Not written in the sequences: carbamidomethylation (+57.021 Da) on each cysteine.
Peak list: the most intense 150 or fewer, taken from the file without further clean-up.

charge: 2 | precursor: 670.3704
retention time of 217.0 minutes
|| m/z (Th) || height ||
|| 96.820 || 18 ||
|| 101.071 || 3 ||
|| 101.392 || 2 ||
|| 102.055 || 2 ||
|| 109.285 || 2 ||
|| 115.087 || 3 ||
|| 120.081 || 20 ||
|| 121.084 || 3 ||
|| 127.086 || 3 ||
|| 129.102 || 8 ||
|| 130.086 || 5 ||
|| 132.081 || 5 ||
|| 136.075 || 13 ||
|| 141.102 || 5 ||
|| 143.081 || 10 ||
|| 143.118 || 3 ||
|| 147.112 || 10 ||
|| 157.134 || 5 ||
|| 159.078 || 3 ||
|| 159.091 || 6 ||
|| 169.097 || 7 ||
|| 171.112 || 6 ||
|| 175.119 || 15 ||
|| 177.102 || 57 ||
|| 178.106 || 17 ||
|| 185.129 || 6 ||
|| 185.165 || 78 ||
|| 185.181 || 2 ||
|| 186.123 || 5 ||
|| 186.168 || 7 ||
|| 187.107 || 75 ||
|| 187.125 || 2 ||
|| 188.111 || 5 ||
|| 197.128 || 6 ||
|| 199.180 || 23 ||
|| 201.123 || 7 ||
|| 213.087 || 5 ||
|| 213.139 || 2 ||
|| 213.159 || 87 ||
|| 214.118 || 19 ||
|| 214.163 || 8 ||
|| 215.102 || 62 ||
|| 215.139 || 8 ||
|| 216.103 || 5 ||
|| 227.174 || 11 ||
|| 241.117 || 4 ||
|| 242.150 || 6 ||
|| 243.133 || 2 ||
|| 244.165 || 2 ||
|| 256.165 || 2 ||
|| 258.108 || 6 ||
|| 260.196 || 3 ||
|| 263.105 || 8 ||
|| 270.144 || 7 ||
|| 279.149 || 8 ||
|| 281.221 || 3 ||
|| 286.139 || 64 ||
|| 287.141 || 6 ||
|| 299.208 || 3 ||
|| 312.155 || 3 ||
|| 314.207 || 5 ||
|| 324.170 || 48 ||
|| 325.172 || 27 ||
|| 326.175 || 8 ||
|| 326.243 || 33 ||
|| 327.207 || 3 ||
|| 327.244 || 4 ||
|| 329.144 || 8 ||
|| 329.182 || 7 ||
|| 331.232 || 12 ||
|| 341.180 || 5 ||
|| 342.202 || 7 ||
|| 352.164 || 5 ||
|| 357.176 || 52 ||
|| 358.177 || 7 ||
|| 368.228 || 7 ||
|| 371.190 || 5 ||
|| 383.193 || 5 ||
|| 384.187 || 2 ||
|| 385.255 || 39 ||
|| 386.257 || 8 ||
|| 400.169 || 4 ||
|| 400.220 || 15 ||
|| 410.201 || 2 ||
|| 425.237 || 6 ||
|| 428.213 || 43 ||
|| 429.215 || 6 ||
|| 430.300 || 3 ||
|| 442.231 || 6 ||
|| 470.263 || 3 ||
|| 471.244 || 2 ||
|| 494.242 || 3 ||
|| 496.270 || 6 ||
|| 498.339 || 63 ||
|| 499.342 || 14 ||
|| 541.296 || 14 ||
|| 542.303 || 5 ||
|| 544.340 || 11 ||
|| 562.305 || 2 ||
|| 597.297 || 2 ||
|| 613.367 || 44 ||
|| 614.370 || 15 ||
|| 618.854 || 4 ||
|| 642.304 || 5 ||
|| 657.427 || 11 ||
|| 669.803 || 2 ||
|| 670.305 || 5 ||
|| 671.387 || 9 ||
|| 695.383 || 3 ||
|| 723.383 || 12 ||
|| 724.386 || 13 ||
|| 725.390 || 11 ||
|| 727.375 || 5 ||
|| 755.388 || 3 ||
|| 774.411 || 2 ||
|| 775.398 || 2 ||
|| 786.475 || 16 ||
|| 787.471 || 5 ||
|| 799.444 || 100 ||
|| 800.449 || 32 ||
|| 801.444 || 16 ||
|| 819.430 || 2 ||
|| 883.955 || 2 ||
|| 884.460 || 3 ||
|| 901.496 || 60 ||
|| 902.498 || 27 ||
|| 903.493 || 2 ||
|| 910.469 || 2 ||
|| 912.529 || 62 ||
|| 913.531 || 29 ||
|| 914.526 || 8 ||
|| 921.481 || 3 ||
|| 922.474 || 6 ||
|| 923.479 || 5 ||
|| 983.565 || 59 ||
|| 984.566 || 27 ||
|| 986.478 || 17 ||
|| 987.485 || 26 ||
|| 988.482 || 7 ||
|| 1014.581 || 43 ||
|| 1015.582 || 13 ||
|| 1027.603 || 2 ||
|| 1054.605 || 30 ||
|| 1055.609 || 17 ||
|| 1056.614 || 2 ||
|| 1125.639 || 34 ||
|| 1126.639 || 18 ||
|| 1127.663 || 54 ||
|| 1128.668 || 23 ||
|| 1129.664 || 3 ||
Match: DVAAALWDLPLR [secure, 99%]
Cleavages seen: 9 of 11
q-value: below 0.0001
Measured neutral mass: 1338.726 Da
Annotation:
799.44  y6
187.11  a2
286.14  b3
498.34  y4
215.10  b2
912.53  y7
983.57  y8
357.18  b4
613.37  y5
428.21  b5
385.26  y3
1125.64  y10
800.45  y6 13C
1054.61  y9
913.53  y7 13C
984.57  y8 13C
214.12  int AAA
1126.64  y10 13C
1055.61  y9 13C
175.12  y1
614.37  y5 13C
400.22  a5
541.30  b6
499.34  y4 13C
143.08  int AA
386.26  y3 13C
358.18  b4 13C
368.23  y3-NH3
329.18  a4
429.22  b5 13C
171.11  int VA
287.14  b3 13C
242.15  int VAA
159.09  imm. W
185.13  int AL
216.10  b2 13C
727.38  b7
157.13  int AL-CO
188.11  a2 13C
542.30  b6 13C
143.12  int VA-CO
115.09  int AA-CO
1056.61  y9 13C2
256.17  int AAL
410.20  b5-H2O
Further peaks fit a co-eluting peptide: LVLLDELNVALK, 2+, precursor 670.41. Ions: y1 147.11, b2 213.16, y2 260.20, b3 326.24, y3 331.23, y4 430.30, y5 544.34, y6 657.43, y7 786.48, y8 901.50, y9 1014.58, y10 1127.66

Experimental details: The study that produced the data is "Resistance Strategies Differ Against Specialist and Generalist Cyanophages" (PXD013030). Sample conditions: organism: Synechococcus; treatment: uninfected. The sample was digested using trypsin. Mass spectrometer Q Exactive, fragmentation HCD.